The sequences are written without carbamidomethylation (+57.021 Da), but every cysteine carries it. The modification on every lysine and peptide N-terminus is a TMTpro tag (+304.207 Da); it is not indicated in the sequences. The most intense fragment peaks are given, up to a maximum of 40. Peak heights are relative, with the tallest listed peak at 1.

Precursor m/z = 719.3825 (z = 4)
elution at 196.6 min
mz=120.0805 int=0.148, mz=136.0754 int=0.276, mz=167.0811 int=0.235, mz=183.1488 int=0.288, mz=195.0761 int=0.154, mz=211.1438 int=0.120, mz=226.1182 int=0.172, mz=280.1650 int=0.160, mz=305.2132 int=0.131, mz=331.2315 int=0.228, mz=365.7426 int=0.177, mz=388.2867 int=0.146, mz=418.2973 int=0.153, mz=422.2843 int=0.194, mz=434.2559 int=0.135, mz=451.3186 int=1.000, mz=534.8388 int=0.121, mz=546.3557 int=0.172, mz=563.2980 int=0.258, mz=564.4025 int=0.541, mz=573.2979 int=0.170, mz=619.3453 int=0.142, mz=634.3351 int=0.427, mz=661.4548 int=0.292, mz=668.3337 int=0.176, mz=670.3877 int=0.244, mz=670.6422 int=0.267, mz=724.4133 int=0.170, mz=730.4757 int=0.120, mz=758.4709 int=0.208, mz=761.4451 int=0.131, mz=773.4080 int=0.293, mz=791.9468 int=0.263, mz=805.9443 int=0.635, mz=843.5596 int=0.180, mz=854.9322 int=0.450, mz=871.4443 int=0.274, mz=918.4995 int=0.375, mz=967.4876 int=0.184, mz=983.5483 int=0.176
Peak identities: 451.3186 = y1+ +K, 564.4025 = y2+ +L, 661.4548 = y3+ +P, 331.2315 = y3++, 434.2559 = b1+ +E, 563.2980 = b2+ +E, 634.3351 = b3+ +A, 668.3337 = b9++, 773.4080 = b11++ +PL, 854.9322 = b12++ +Y, 967.4876 = b14++ +PQ, 730.4757 = y4-H3PO4+, 365.7426 = y4-H3PO4++, 843.5596 = y5-H3PO4+, 422.2843 = y5-H3PO4++, 534.8388 = y7-H3PO4++, 871.4443 = b6-H3PO4+, 619.3453 = b9-H3PO4++, 724.4133 = b11-H3PO4++, 805.9443 = b12-H3PO4++, 918.4995 = b14-H3PO4++, 183.1488 = internal-PL-CO, 211.1438 = internal-PL, 226.1182 = internal-PQ, 136.0754 = imm(Y), 305.2132 = tag ion
Assignment: EEAPAS(ph)PLRPLYPQIS(ph)PLK
Estimated confidence: confident, 99%
Formula: C113[13C]14H208N26[15N]4O40P2
Error: +0.6 ppm
Matched intensity: 74%
Protein: Forkhead box protein K1 (FOXK1, P85037)
Residues: 208-226
Measured neutral mass: 2873.501 Da

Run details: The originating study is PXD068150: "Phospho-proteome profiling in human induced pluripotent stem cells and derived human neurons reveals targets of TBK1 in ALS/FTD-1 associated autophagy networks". Species: Homo sapiens. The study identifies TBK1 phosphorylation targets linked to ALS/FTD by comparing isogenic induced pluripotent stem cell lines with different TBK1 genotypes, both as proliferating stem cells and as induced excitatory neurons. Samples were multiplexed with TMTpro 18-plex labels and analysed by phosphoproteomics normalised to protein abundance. The protease here was trypsin. The peptide ions were fragmented by HCD.